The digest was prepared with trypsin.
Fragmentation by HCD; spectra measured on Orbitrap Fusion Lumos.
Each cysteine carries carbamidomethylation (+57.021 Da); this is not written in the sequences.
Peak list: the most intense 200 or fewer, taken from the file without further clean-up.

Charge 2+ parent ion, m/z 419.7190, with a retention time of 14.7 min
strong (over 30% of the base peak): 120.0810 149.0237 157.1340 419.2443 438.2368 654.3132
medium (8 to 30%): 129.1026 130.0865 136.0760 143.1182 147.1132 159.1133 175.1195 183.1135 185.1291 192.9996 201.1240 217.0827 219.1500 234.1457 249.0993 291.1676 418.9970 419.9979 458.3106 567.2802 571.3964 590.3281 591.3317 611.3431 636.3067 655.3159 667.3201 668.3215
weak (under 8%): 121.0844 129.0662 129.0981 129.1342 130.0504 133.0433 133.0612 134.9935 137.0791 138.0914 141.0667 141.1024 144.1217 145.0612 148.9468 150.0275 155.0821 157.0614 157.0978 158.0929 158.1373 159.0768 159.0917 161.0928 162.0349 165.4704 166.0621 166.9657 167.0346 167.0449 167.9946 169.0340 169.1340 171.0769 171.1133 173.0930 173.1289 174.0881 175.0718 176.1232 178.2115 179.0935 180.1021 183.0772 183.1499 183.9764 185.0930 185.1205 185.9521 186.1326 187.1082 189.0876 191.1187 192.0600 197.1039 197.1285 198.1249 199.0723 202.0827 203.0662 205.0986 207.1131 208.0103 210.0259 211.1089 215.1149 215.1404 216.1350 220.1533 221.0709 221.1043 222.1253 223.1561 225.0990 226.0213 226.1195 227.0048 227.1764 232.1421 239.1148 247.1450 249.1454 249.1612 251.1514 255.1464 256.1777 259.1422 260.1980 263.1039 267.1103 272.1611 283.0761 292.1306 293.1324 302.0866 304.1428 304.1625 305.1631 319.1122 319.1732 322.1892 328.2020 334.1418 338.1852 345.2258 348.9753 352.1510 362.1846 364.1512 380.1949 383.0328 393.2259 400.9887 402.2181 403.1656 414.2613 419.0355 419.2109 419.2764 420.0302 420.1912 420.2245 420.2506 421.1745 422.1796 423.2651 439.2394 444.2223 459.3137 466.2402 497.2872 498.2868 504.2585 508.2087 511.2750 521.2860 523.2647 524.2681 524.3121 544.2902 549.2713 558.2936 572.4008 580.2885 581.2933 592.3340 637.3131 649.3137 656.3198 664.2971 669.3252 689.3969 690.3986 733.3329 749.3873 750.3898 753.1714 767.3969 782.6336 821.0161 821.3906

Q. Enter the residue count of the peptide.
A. 8 amino acid residues.

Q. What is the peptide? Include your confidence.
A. ALSEFGSK
Confidence in the match: 99%

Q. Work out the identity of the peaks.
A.
| m/z | ion |
|---|---|
| 147.1132 | y1 |
| 234.1457 | y2 |
| 291.1676 | y3 |
| 438.2368 | y4 |
| 567.2802 | y5 |
| 654.3132 | y6 |
| 767.3969 | y7 |
| 185.1291 | b2 |
| 272.1611 | b3 |
| 129.1026 | y1-18 |
| 130.0865 | y1-17 |
| 216.1350 | y2-18 |
| 420.2245 | y4-18 |
| 211.1089 | y4-17^2+ |
| 549.2713 | y5-18 |
| 636.3067 | y6-18 |
| 749.3873 | y7-18 |
| 157.1340 | a2 |
| 292.1306 | internal FGS |
| 334.1418 | internal EFG |
| 364.1512 | internal SEF |
| 421.1745 | internal SEFG |
| 120.0810 | Imm-F |
| 121.0844 | Imm-F isotope |
| 158.1373 | a2 isotope |
| 186.1326 | b2 isotope |
| 293.1324 | internal FGS isotope |
| 439.2394 | y4 isotope |
| 637.3131 | y6-18 isotope |
| 655.3159 | y6 isotope |
| 656.3198 | y6 2nd isotope |
| 750.3898 | y7-18 isotope |